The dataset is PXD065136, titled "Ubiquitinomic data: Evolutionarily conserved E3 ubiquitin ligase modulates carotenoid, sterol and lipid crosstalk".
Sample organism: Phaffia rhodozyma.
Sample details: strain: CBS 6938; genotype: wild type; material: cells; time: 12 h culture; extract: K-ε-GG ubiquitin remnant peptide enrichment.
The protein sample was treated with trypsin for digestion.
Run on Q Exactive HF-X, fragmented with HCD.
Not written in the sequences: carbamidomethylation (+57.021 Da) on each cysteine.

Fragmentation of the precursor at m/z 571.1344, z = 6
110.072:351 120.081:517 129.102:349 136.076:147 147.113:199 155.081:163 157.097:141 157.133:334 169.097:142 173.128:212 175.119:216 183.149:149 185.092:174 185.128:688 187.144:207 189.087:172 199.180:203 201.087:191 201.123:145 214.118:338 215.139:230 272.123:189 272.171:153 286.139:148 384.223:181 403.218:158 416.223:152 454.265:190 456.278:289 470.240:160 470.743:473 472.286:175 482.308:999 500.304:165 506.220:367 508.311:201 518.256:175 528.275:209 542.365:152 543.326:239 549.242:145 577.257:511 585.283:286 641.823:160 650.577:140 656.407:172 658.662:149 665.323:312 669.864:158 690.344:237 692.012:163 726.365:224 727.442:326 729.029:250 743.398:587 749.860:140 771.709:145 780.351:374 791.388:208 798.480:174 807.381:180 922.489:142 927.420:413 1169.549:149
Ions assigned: 110.072 = Imm-H, 157.133 = a2, 175.119 = y1, 185.128 = b2, 272.123 = VDG internal, 272.171 = y2, 286.139 = PST internal, 403.218 = y7 2+, 482.308 = y4, 528.275 = PSTK[+114.0429] internal, 692.012 = y19 3+, 726.365 = y13 2+
Likeliest peptide: IALPSTK[+114.0429]PGLQQTVDGHIHASHVDHADPIPR (about even, 60%)
Precursor neutral mass: 3420.763 Da